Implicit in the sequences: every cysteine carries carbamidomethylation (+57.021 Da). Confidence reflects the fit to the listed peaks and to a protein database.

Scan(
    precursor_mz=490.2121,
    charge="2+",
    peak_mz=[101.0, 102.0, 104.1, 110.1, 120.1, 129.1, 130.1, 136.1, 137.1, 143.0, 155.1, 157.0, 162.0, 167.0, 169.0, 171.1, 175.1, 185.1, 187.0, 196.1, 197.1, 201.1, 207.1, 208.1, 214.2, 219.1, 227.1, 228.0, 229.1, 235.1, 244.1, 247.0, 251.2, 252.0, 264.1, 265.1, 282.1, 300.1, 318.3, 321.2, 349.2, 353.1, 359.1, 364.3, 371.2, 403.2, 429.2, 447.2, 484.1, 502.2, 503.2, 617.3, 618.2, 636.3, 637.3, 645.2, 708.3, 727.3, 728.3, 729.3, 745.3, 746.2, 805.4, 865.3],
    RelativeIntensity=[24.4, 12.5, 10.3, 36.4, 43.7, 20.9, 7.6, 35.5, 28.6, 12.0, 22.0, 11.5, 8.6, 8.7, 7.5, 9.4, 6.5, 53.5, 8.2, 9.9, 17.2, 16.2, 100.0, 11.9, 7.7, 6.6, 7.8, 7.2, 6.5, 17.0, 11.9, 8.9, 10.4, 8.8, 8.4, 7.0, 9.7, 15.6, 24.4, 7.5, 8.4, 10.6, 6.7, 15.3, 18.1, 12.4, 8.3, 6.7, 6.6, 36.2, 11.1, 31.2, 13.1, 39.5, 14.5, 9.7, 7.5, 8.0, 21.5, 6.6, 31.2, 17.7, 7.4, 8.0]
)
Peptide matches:
  SFQDMADR(+10) [0.99]
PTMs: a heavy SILAC label on R8 | Molecular formula: C33[13C]6H60N8[15N]4O15S | Intensity explained: 44% | Cleavages seen: 6 of 7 | Protein: Exocyst complex component 4 (EXOC4, Q96A65) | Organism: Homo sapiens | Neutral mass: 978.410 Da | Order not fixed by the main ion series: S1-F2
Explained peaks:
ion	m/z
Imm-M	104.1
Imm-F	120.1
y1	185.1
a2	207.1
b2	235.1
y2-H2O	282.1
y2	300.1
y3-H2O	353.1
y3	371.2
y4-H2O	484.1
y4	502.2
y4 M+1	503.2
y5	617.3
y5 M+1	618.2
y6-H2O	727.3
y6-NH3	728.3
y6-NH3 M+1	729.3
y6	745.3
y6 M+1	746.2

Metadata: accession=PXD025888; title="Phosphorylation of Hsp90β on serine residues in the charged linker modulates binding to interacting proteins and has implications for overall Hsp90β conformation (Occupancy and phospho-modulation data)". Sample: Homo sapiens. For these measurements the instrument was Orbitrap Fusion. Fragments were measured at unit resolution, so match them within 0.5 m/z.